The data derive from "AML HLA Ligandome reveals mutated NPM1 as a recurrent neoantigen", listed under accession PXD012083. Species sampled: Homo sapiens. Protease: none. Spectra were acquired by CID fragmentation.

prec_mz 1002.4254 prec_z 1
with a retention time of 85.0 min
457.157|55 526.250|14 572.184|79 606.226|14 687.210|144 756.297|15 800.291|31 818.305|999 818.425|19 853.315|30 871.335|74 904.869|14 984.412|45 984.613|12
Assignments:
m/z 606.23: y_5
m/z 818.31: y_7
m/z 526.25: b_5
m/z 756.30: b_7
m/z 871.34: b_8
m/z 800.29: y_7-H2O
m/z 853.32: b_8-H2O
m/z 984.41: parent-H2O
m/z 457.16: internal PDED
m/z 572.18: internal PDEDD
m/z 687.21: internal PDEDDD
Putative peptide: ALPDEDDDL (confidence 99%)
PTMs: none; Theoretical neutral mass: 1001.4189 Da; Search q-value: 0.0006; Species: Homo sapiens; Measured neutral mass: 1001.418 Da; Stretches of unproven order: A1-L2, P3-D4